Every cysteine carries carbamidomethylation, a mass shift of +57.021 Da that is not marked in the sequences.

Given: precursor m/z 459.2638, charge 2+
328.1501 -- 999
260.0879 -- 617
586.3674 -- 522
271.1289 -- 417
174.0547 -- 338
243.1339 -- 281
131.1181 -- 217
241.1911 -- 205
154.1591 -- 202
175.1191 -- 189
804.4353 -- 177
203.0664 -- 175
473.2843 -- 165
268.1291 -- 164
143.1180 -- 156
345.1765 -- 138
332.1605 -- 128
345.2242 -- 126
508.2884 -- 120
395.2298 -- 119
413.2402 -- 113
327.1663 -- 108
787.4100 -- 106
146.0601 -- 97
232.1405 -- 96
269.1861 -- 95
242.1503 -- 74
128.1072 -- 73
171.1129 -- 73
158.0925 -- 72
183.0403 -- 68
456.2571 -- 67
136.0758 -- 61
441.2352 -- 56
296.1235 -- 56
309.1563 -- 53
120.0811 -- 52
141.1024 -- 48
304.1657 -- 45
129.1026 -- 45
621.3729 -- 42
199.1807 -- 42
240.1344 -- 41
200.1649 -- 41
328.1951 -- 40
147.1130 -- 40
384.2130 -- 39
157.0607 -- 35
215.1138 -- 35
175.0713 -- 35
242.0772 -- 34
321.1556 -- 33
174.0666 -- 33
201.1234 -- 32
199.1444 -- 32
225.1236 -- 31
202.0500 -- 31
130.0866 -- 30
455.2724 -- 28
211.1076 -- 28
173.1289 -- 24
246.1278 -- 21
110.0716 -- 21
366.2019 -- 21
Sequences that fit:
  LW(+31.99)LQLGR (90%)
Mods: dioxidation on W2 | Calculated mass: 916.5131 Da | Precursor error: -0.0 ppm | Matched intensity: 23% | Bond coverage: 6 of 6 | Order not shown by the fragments: none
Fragment assignments: 175.1191 y1 | 232.1405 y2 | 345.2242 y3 | 473.2843 y4 | 586.3674 y5 | 804.4353 y6 | 332.1605 b2 | 158.0925 y1-NH3 | 215.1138 y2-NH3 | 328.1951 y3-NH3 | 455.2724 y4-H2O | 456.2571 y4-NH3 | 787.4100 y6-NH3 | 304.1657 a2

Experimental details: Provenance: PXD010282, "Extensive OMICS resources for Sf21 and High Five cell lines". Species listed for the study: Spodoptera frugiperda and Trichoplusia ni. Recorded for this sample: strain: Sf21; material: cells; extract: tryptic peptides, high pH reversed-phase prefractionated; method: MaxQuant Andromeda peak list, HCD FTMS. Cleavage enzyme: trypsin. Fragment m/z values are singly charged equivalents where a charge could be assigned, and as recorded otherwise.